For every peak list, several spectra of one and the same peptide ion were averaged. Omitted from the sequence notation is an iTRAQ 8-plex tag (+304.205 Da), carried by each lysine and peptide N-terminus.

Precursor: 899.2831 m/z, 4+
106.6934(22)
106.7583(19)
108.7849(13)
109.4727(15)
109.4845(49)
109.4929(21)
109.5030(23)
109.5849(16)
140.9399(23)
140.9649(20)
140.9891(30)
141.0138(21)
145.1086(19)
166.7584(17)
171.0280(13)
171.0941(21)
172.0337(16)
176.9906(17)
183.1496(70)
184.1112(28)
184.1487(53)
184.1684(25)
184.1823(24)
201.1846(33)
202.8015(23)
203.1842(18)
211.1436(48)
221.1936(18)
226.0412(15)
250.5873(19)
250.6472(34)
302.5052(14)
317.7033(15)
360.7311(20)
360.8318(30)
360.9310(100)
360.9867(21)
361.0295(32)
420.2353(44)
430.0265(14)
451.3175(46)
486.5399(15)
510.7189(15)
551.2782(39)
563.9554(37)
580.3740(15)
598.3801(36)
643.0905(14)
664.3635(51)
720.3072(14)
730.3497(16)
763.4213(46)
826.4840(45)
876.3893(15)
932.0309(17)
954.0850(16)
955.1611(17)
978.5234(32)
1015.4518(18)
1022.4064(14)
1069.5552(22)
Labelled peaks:
451.3175,y1
598.3801,y2
1069.5552,y7
420.2353,b1
551.2782,b2
664.3635,b3
763.4213,b4
978.5234,b6
826.4840,b10^2
580.3740,y2-H2O
Candidate sequences:
#1 DMIVTNLGAKPLVLQIPIGAEDVFK: 0.90
Calculated monoisotopic mass: 3593.1034 Da; Intensity explained: 23%; Bonds covered: 9 of 24; From protein: Elongation factor G, chloroplastic (CPEFG, Q9SI75); Order not shown by the fragments: T5-N6, L7-K10, P11-I18, G19-V23

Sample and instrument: Species of origin: Arabidopsis thaliana. Fragmentation | HCD.